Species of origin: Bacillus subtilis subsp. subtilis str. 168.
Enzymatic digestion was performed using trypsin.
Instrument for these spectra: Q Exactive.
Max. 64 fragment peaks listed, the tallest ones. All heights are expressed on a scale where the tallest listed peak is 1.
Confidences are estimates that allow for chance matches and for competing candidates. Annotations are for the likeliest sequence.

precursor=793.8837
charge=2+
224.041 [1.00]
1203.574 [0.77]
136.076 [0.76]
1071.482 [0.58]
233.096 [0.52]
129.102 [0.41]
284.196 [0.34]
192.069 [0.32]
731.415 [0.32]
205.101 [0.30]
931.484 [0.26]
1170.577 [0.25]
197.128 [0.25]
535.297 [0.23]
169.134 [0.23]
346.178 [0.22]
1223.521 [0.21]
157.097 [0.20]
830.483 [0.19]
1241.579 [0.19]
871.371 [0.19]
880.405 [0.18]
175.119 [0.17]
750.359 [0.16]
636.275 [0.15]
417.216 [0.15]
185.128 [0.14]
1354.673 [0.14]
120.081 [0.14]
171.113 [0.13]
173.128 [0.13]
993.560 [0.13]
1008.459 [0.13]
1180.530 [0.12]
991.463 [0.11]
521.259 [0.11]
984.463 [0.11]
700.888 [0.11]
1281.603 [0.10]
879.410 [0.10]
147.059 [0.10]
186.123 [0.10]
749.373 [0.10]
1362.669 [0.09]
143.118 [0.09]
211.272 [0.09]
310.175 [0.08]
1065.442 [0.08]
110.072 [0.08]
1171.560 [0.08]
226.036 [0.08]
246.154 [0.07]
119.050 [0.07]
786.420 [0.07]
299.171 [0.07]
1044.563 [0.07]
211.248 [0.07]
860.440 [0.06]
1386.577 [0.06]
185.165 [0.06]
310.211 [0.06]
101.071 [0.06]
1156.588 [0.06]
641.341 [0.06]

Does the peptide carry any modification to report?
Negative.

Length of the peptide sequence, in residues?
It has 14 residues.

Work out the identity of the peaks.
mz,ion
310.175,y2 +YK
871.371,y7
984.463,y8 +L
1071.482,y9 +S
1241.579,y11 +AV
1354.673,y12 +L
233.096,b2 +TM
346.178,b3 +L
417.216,b4 +A
129.102,y1-H2O
205.101,a2
284.196,int(LAV)
136.076,imm(Y)

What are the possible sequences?
1) TMLAVSLSSEEEYK (prob. 0.99)

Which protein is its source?
Ornithine aminotransferase (rocD, P38021), residues 148 to 161.

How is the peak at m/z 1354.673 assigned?
The ion observed at m/z 1354.673 is y12. It represents the last 12 residues (LAVSLSSEEEYK), charge 1+.

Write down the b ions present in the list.
b2, b3 and b4.

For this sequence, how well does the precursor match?
The expected m/z is 793.8845, making the error -1.1 ppm.